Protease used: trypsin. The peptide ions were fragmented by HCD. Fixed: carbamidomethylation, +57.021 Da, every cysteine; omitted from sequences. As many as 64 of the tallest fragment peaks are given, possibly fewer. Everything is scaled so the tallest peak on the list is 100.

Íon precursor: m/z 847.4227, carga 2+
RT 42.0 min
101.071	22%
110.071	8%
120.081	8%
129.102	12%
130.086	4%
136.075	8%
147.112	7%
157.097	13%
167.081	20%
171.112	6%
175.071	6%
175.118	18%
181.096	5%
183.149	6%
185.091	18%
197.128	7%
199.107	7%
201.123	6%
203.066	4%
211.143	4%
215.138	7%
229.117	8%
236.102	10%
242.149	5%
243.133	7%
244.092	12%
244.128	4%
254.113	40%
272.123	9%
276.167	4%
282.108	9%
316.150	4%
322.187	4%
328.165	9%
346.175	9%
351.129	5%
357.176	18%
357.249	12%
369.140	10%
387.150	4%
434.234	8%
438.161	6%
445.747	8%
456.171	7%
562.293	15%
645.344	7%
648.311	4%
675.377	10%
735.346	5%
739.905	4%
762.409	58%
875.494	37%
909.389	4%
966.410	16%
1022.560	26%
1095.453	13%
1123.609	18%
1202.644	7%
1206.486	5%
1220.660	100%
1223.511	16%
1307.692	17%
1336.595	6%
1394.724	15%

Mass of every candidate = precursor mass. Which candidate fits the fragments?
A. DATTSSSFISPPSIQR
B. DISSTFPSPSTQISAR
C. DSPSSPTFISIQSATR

The peptide is DSPSSPTFISIQSATR (C).

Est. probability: 0.99
Annotated peaks: {"101.07": "Q immonium", "120.08": "F immonium", "157.10": "internal SP-CO", "167.08": "internal SP-H2O", "171.11": "internal PT-CO", "175.07": "a2", "175.12": "y1", "181.10": "internal PT-H2O", "185.09": "internal SP", "199.11": "internal PT", "201.12": "internal IS", "203.07": "b2", "242.15": "internal IQ", "272.12": "a3", "276.17": "y2", "282.11": "b3-H2O", "328.17": "internal PTF-H2O", "346.18": "internal PTF", "369.14": "b4-H2O", "387.15": "b4", "434.23": "y4", "456.17": "b5-H2O", "562.29": "y5", "645.34": "y12-H2O^2", "675.38": "y6", "762.41": "y7", "875.49": "y8", "1022.56": "y9", "1123.61": "y10", "1202.64": "y11-H2O", "1220.66": "y11", "1307.69": "y12", "1394.72": "y13"}